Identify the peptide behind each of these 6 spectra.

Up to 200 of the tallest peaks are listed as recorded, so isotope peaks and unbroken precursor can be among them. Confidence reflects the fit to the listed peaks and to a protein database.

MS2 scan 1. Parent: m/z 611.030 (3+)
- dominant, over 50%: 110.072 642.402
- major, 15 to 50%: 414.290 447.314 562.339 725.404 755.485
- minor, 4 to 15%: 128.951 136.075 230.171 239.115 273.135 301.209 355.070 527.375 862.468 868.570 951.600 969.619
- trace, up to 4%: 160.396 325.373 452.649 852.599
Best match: (+229.16)-AIIDILTHYDAK(+229.16), very strong, 99%
Theoretical neutral mass: 1830.0657 Da
From protein: Phosphatidylinositol 5-phosphate 4-kinase type-2 alpha (PIP4K2A, P48426)
Observed mass: 1830.068 Da
Fragment matches: 110.072 = H immonium, 136.075 = Y immonium, 230.171 = intact tag, 239.115 = internal TH, 301.209 = b1, 414.290 = b2, 447.314 = y2, 527.375 = b3, 562.339 = y3, 642.402 = b4, 725.404 = y4, 755.485 = b5, 862.468 = y5, 868.570 = b6, 951.600 = b7-H2O, 969.619 = b7

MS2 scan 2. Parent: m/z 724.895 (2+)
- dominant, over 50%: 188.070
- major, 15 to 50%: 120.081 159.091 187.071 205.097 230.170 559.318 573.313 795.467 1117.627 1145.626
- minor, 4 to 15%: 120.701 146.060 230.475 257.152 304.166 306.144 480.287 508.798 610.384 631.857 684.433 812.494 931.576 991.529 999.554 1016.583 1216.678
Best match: (+229.16)-RLGAGQFGEVW, very strong, 99%
Theoretical neutral mass: 1447.7775 Da
Observed mass: 1447.775 Da
Fragment matches: 120.081 = F immonium, 159.091 = W immonium, 187.071 = internal GE, 205.097 = y1, 230.170 = intact tag, 304.166 = y2, 480.287 = b7++, 508.798 = b8++, 573.313 = b9++, 610.384 = b4-NH3, 684.433 = b5, 795.467 = b6-NH3, 812.494 = b6, 999.554 = b8-NH3, 1016.583 = b8, 1117.627 = a9, 1145.626 = b9

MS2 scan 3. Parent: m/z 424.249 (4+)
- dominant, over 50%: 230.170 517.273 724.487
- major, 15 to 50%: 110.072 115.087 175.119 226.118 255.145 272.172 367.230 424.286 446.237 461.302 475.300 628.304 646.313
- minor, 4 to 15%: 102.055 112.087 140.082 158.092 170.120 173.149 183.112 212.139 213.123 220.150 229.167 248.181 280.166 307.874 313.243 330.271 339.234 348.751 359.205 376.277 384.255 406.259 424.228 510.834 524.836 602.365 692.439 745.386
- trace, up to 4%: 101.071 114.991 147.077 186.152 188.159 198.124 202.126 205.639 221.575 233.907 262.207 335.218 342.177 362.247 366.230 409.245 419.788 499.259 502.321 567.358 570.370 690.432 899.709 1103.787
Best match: (+229.16)-HK(+229.16)PQVEASSPR, very strong, 99%
Theoretical neutral mass: 1692.9677 Da
From protein: Serine/threonine-protein kinase Nek9 (NEK9, Q8TD19)
Observed mass: 1692.967 Da
Fragment matches: 101.071 = Q immonium, 102.055 = E immonium, 110.072 = H immonium, 112.087 = R-NH3 immonium, 158.092 = y1-NH3, 175.119 = y1, 198.124 = internal PQ-CO, 226.118 = internal PQ, 230.170 = intact tag, 255.145 = y2-NH3, 272.172 = y2, 339.234 = a1, 342.177 = y3-NH3, 359.205 = y3, 367.230 = b1, 446.237 = y4, 475.300 = b4++, 499.259 = y5-H2O, 517.273 = y5, 524.836 = b5++, 628.304 = y6-H2O, 646.313 = y6, 724.487 = b2, 745.386 = y7

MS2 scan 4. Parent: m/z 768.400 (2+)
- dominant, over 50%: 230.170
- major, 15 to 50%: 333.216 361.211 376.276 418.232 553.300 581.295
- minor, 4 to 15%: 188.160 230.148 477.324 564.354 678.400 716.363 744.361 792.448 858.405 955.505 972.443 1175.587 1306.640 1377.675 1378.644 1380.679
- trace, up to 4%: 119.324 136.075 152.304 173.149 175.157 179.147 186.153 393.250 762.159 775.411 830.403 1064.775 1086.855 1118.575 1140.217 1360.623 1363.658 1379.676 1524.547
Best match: (+229.16)-MGYYNNSTK(+229.16), very strong, 99%
Theoretical neutral mass: 1534.7856 Da
From protein: Tyrosine-protein kinase Lyn (LYN, P07948)
Observed mass: 1534.785 Da
Fragment matches: 136.075 = Y immonium, 230.170 = intact tag, 333.216 = a1, 361.211 = b1, 376.276 = y1, 418.232 = b2, 477.324 = y2, 553.300 = a3, 564.354 = y3, 581.295 = b3, 678.400 = y4, 716.363 = a4, 744.361 = b4, 775.411 = y5-NH3, 792.448 = y5, 830.403 = a5, 858.405 = b5, 955.505 = y6, 972.443 = b6, 1118.575 = y7, 1175.587 = y8

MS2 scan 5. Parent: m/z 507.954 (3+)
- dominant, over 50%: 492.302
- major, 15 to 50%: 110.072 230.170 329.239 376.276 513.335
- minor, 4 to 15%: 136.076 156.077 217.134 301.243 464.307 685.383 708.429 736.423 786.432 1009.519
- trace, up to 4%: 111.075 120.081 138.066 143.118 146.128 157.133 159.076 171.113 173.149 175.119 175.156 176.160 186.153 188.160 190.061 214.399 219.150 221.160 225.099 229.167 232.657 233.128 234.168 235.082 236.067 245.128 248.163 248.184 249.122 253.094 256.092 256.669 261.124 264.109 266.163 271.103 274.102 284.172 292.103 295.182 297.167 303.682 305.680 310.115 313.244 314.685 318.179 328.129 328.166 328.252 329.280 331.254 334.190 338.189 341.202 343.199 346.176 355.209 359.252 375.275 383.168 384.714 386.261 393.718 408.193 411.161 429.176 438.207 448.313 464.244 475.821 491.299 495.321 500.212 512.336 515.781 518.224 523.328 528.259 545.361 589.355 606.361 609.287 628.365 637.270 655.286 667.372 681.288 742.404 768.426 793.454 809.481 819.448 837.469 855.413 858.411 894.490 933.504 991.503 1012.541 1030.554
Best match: (+229.16)-VYPFTGDHK(+229.16), very strong, 99%
Theoretical neutral mass: 1520.8393 Da
From protein: ATP-citrate synthase (ACLY, P53396)
Observed mass: 1520.840 Da
Fragment matches: 110.072 = H immonium, 111.075 = H immonium 13C, 120.081 = F immonium, 136.076 = Y immonium, 159.076 = internal TG, 217.134 = internal PF-CO, 225.099 = internal DH-CO, 230.170 = intact tag, 233.128 = internal YP-CO, 245.128 = internal PF, 249.122 = internal FT, 253.094 = internal DH, 256.092 = internal TGD-H2O, 261.124 = internal YP, 274.102 = internal TGD, 301.243 = a1, 305.680 = y3-H2O++, 310.115 = internal GDH, 314.685 = y3++, 328.166 = internal PFT-H2O, 329.239 = b1, 334.190 = y4-H2O++, 343.199 = y4++, 346.176 = internal PFT, 359.252 = y1-NH3, 376.276 = y1, 384.714 = y5-H2O++, 393.718 = y5++, 408.193 = internal YPF, 411.161 = internal TGDH, 464.307 = a2, 492.302 = b2, 495.321 = y2-H2O, 513.335 = y2, 515.781 = y7++, 518.224 = internal PFTGD, 589.355 = b3, 628.365 = y3, 655.286 = internal PFTGDH, 667.372 = y4-H2O, 685.383 = y4, 708.429 = a4, 736.423 = b4, 768.426 = y5-H2O, 786.432 = y5, 809.481 = a5, 837.469 = b5, 894.490 = b6, 933.504 = y6, 991.503 = b7-H2O, 1009.519 = b7, 1012.541 = y7-H2O, 1030.554 = y7

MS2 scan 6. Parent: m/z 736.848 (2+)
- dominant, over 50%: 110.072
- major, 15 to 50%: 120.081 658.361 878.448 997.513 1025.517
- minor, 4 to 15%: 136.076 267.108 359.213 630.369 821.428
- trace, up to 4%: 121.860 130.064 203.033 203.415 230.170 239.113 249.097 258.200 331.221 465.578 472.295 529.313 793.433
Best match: (+229.16)-ELGEYGFHEY, very strong, 99%
Theoretical neutral mass: 1471.6823 Da
From protein: Aldehyde dehydrogenase 1A1 (ALDH1A1, P00352)
Observed mass: 1471.681 Da
Fragment matches: 110.072 = H immonium, 120.081 = F immonium, 136.076 = Y immonium, 230.170 = intact tag, 239.113 = internal HE-CO, 249.097 = internal HE-H2O, 267.108 = internal HE, 331.221 = a1, 359.213 = b1, 472.295 = b2, 529.313 = b3, 630.369 = a4, 658.361 = b4, 793.433 = a5, 821.428 = b5, 878.448 = b6, 997.513 = a7, 1025.517 = b7

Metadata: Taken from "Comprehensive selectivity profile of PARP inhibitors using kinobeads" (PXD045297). The sample was obtained from Homo sapiens. Lysate mix (HEK293, K-562, placenta, HepG2) incubated with kinobeads and inhibitor dose series (30 uM start, 5-fold dilution); TMT labelled, no offline fractionation, Orbitrap LC-MS/MS. The protease here was trypsin.